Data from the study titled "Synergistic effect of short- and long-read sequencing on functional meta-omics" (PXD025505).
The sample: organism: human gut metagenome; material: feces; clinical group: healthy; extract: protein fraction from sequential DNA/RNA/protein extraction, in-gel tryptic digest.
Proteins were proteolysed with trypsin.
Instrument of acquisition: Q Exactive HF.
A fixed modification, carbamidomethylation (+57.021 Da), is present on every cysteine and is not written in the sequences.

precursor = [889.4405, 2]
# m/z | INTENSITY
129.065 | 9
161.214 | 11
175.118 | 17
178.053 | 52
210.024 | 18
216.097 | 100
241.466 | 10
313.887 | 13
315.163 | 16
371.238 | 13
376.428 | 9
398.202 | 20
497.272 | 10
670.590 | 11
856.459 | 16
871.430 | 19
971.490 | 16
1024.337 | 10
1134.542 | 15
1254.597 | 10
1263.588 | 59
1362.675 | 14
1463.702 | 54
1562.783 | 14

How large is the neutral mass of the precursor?
The m/z less the proton mass (1.00728), all multiplied by 2, is 1776.866 Da.

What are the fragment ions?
[(175.118, "y(1)"), (371.238, "y(3)"), (856.459, "y(7)"), (971.490, "y(8)"), (1134.542, "y(9)"), (1263.588, "y(10)"), (1362.675, "y(11)"), (1463.702, "y(12)"), (1562.783, "y(13)"), (216.097, "b(2)"), (315.163, "b(3)"), (398.202, "b(4)-18"), (497.272, "b(5)-18")]

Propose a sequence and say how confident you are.
SQVTVEYDENNKPVR (prob. 99%)

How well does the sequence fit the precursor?
The calculated m/z is 889.4394, so the error is +1.2 ppm.

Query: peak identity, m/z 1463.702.
The signal at m/z 1463.702 corresponds to y(12), namely the last 12 residues (TVEYDENNKPVR), charge 1+.

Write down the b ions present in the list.
b2 and b3.

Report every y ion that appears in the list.
y1, y3, y7, y8, y9, y10, y11, y12 and y13.